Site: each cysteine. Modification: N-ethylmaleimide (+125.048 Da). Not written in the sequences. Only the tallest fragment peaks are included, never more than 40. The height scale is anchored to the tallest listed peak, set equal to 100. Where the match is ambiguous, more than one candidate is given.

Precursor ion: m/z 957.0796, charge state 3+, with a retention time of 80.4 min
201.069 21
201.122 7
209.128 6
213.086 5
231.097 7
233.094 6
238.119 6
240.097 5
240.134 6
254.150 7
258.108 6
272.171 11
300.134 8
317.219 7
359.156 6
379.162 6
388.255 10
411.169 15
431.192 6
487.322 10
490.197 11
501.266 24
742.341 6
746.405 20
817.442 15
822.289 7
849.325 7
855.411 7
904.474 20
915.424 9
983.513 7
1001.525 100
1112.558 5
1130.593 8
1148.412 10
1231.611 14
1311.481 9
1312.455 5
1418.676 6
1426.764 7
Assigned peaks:
317.22 → y3
388.26 → y4
487.32 → y5
746.41 → y8
817.44 → y9
904.47 → y10
1001.53 → y11
501.27 → y11 2+
1231.61 → y13
233.09 → b2
490.20 → b4
849.33 → b7
1148.41 → b9
1311.48 → b10
983.51 → y11-H2O
1112.56 → y12-H2O
201.12 → VT internal
213.09 → TE-H2O internal
231.10 → TE internal
240.10 → EQ-H2O internal
258.11 → EQ internal
359.16 → TEQ internal
Proposed peptides:
1. MTEQPMMCAYCVTEPSAGSDVAGIK (prob. 99%)
Chemical formula: C120H189N29O42S5 | Share of listed intensity explained: 68% | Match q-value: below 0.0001 | Species: Rattus norvegicus | Order not fixed by the main ion series: M1-T2, E3-Q4, P5-M7, C8-A9, C11-V12, T13-E14, G18-D20, G23-K25

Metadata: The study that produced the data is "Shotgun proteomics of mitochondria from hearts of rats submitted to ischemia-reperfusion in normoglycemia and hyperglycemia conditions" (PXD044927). Species of origin: Rattus norvegicus. Proteolytic enzyme: trypsin. Recorded on Q Exactive HF.